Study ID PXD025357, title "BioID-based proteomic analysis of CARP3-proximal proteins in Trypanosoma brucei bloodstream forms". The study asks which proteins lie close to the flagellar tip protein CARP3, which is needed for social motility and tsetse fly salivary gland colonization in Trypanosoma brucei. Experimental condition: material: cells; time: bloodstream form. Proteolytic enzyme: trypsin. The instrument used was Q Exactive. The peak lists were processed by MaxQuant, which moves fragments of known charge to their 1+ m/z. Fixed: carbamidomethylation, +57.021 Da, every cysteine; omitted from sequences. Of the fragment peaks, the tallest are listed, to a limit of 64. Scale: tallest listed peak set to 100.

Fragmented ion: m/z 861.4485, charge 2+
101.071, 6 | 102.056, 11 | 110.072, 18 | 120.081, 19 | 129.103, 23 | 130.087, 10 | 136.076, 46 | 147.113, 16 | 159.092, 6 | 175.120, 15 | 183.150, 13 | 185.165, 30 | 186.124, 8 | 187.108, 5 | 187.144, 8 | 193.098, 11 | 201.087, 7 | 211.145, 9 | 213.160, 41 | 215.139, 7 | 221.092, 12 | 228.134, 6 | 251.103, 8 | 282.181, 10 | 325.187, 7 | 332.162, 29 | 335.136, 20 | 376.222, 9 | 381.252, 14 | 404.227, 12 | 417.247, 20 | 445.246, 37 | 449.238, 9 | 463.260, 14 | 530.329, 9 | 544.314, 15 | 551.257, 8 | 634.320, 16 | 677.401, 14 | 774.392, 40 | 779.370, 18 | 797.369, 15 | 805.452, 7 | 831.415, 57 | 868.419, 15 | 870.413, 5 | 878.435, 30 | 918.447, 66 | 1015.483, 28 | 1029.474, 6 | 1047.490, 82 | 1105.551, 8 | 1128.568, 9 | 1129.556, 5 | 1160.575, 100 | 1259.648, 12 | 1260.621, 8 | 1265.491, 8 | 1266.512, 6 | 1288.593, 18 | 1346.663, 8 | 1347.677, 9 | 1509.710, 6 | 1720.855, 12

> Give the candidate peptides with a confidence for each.
LVYSVIESGPCLSAAR
Confidence in the match: confident

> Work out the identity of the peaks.
175.120 is y1 +R | 404.227 is y4 +SAA | 774.392 is y7 +PCL | 831.415 is y8 +G | 918.447 is y9 +S | 1047.490 is y10 +E | 1160.575 is y11 +I | 1259.648 is y12 +V | 1346.663 is y13 +S | 213.160 is b2 +LV | 376.222 is b3 +Y | 463.260 is b4 +S | 1029.474 is y10-H2O | 445.246 is b4-H2O | 544.314 is b5-H2O | 185.165 is a2 | 187.108 is internal SV | 251.103 is internal YS | 449.238 is internal VYSV | 102.056 is imm E | 136.076 is imm Y | 1347.677 is y13 isotope

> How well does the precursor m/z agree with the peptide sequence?
The deviation from the calculated m/z of 861.4482 is +0.4 ppm.

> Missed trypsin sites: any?
Zero.

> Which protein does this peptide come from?
AMP deaminase, putative (Tb11.01.7390, Q381L1), residues 155 to 170.